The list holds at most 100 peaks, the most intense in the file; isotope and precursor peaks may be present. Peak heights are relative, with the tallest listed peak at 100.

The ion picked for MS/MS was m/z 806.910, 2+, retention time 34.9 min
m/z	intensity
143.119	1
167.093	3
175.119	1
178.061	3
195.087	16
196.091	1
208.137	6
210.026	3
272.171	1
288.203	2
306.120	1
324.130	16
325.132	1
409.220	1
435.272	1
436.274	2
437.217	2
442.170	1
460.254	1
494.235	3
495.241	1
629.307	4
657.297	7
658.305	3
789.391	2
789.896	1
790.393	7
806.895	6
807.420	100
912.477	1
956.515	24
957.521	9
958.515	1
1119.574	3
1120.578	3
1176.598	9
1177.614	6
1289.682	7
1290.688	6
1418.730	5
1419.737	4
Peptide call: GHELGYPTANLSTPR [almost certain, 99%]
Backbone bonds with an ion: 8 of 14
From protein: Riboflavin biosynthesis protein (RAM_32420, A0A9R0P275)
Organism: Amycolatopsis mediterranei
Neutral mass: 1611.805 Da
Order not fixed by the main ion series: G1-H2, P7-L11, S12-T13
Ion assignments: 175.12 = y1 | 272.17 = y2 | 460.25 = y4 | 956.52 = y9 | 1119.57 = y10 | 1176.60 = y11 | 1289.68 = y12 | 1418.73 = y13 | 195.09 = b2 | 324.13 = b3 | 437.22 = b4 | 494.24 = b5 | 657.30 = b6 | 306.12 = b3-H2O | 167.09 = a2 | 409.22 = a4 | 629.31 = a6 | 196.09 = b2 isotope | 325.13 = b3 isotope | 495.24 = b5 isotope | 658.31 = b6 isotope | 957.52 = y9 isotope | 1120.58 = y10 isotope | 1290.69 = y12 isotope | 1419.74 = y13 isotope

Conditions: The sample was obtained from Amycolatopsis mediterranei S699. Proteome profiling compares wild type Amycolatopsis mediterranei S699 with the mutant DCO#34, which produces 24-desmethylrifamycin B, at 42 h and 96 h of growth to study how rifamycin and its analog are made. A strain that does not produce the analog serves as negative control. Recorded for this sample: material: cells. Peptides were produced with trypsin as the protease. Data were collected on Q Exactive.